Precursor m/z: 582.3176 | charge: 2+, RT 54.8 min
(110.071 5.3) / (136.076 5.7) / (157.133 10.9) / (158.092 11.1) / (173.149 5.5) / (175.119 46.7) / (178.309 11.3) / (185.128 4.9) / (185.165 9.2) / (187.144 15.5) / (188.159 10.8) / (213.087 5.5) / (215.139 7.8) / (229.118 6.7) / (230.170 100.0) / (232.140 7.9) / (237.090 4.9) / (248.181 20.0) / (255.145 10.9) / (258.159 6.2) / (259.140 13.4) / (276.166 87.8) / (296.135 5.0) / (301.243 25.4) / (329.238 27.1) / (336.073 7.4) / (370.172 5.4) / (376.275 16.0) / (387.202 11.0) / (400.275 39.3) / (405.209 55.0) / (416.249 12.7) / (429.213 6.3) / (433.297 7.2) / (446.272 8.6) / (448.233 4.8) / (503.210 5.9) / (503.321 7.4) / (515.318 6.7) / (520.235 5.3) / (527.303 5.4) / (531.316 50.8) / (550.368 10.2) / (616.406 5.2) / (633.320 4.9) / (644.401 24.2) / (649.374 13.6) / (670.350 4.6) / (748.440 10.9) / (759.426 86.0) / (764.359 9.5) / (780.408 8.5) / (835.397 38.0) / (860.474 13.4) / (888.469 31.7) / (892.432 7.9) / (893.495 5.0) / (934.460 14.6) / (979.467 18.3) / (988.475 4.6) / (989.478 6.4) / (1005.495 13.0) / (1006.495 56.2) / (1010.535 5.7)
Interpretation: (+229.16)-VAMIDETR
Probability: 99%
Modified residues: a TMT 6/10/11-plex tag on the N-terminus
Elemental formula: C46[13C]4H87N12[15N]O16S
Precursor mass error: -1.1 ppm
Explained intensity: 63%
Cleavages seen: 7 of 7
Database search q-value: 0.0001
Taxon: Mus musculus
Identified fragments: 175.119 y1, 276.166 y2, 405.209 y3, 520.235 y4, 633.320 y5, 764.359 y6, 835.397 y7, 329.238 b1, 400.275 b2, 531.316 b3, 644.401 b4, 759.426 b5, 888.469 b6, 158.092 y1-NH3, 259.140 y2-NH3, 387.202 y3-H2O, 503.210 y4-NH3, 301.243 a1, 503.321 a3, 616.406 a4, 860.474 a6, 229.118 ID internal, 230.170 intact tag

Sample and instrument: Derived from Mus musculus. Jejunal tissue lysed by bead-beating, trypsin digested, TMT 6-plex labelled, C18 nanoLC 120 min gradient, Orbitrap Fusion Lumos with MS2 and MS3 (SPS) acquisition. Experimental condition: material: jejunal tissue. enzyme=trypsin. Spectra were recorded on Orbitrap Fusion Lumos using HCD fragmentation.